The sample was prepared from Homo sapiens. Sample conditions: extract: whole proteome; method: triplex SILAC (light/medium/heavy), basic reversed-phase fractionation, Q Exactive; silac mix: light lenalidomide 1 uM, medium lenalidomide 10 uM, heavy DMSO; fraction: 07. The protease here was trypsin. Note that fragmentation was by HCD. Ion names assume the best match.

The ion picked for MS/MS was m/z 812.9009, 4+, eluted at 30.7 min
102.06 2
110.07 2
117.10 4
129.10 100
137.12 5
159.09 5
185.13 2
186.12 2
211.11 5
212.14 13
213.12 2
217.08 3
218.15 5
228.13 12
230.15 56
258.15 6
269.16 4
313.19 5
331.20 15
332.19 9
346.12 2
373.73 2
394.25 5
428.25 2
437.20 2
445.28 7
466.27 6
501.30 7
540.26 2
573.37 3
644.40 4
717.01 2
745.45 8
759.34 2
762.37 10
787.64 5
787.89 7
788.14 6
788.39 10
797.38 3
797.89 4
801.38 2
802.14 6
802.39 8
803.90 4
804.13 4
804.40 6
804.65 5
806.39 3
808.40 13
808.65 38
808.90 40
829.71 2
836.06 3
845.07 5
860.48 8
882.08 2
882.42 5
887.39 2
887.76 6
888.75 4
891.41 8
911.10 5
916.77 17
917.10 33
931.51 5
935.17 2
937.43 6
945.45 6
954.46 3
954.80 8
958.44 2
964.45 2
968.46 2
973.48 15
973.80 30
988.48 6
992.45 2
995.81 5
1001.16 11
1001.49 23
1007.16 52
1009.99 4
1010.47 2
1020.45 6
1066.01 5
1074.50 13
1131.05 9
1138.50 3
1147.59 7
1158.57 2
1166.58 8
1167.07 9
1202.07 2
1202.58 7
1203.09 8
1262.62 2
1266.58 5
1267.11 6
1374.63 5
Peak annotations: 218.15 -> y2 | 332.19 -> y3 | 445.28 -> y4 | 573.37 -> y5 | 644.40 -> y6 | 745.45 -> y7 | 860.48 -> y8 | 931.51 -> y9 | 466.27 -> y9^2+ | 1147.59 -> y11 | 1262.62 -> y12 | 1009.99 -> y18^2+ | 1074.50 -> y19^2+ | 1131.05 -> y20^2+ | 1166.58 -> y21^2+ | 1202.07 -> y22^2+ | 887.76 -> y24^3+ | 1374.63 -> y25^2+ | 916.77 -> y25^3+ | 954.46 -> y26^3+ | 973.48 -> y27^3+ | 1007.16 -> y28^3+ | 787.64 -> y29^4+ | 230.15 -> b2 | 331.20 -> b3 | 501.30 -> b5 | 988.48 -> b10 | 129.10 -> y1-H2O | 428.25 -> y4-NH3 | 1001.49 -> y18-NH3^2+ | 1066.01 -> y19-NH3^2+ | 212.14 -> b2-H2O | 213.12 -> b2-NH3 | 313.19 -> b3-H2O | 808.40 -> parent-H2O^4+ | 808.65 -> parent-NH3^4+ | 185.13 -> int AI | 217.08 -> int SE | 228.13 -> int LN | 258.15 -> int GIS | 346.12 -> int SEE | 102.06 -> imm. E | 787.89 -> y29^4+ isotope | 788.14 -> y29^4+ 2nd isotope | 788.39 -> y29^4+ 3rd isotope | 808.90 -> parent-NH3^4+ isotope | 917.10 -> y25^3+ isotope | 954.80 -> y26^3+ isotope
Hits:
#1 TKTGISEEAAIEENKRNDDSEADTAKLNAK (prob. 0.99)
PTMs: none
Molecular formula: C132H222N40O55
Mass error: -1.8 ppm
Bonds covered: 21 of 29
Protein: Telomere-associated protein RIF1 (RIF1, Q5UIP0)
Position in protein: 1933-1962
Protein's organism: Homo sapiens
Precursor neutral mass: 3247.574 Da
Order not shown by the fragments: E13-D18, S20-E21, A29-K30